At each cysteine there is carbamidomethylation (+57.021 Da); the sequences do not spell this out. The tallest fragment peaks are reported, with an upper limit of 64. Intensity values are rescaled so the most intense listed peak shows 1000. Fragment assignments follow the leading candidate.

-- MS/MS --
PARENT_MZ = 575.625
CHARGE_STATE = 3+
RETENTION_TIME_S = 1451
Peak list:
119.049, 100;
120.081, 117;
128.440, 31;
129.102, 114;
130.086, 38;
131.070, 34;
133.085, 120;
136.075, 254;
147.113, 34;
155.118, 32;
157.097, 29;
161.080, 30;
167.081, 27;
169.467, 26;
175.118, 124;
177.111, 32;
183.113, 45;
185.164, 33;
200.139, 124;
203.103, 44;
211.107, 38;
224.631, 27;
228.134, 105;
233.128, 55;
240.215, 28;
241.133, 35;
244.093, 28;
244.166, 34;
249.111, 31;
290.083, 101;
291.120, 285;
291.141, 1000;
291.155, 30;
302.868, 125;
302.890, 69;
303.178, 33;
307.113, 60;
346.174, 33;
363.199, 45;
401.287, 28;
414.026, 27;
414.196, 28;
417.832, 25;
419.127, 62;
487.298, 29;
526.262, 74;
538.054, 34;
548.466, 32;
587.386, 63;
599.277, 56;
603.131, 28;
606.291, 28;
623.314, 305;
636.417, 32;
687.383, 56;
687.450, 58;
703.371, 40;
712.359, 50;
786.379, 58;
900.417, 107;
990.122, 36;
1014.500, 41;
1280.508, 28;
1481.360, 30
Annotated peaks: y(1) = 175.12, y(3) = 363.20, y(4) = 526.26, y(5) = 623.31, y(6) = 786.38, y(7) = 900.42, b(2) = 228.13, b(4) = 414.20, b(6) = 599.28, b(7) = 712.36, y(3)-NH3 = 346.17, y(5)-NH3 = 606.29, b(2)-NH3 = 211.11, a(2) = 200.14, imm. Y = 136.08
Matches: {"NLADQGIINYPYSTR": 0.99}
PTMs: none
Calculated mass: 1723.8529 Da
Share of listed intensity explained: 29%
Protein match: von Willebrand factor A domain-containing protein 8 (Vwa8, Q8CC88)
Protein positions: 963-977
Organism: Mus musculus
Neutral mass: 1723.853 Da
Order taken from the database: N1-L2, A3-D4, Q5-G6, S13-T14

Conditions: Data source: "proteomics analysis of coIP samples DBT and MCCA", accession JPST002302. The sample comes from Mus musculus. Experimental condition: genotype: wild type; treatment: IgG control pull-down. Protease used: trypsin. Spectra were recorded on Q Exactive using HCD fragmentation.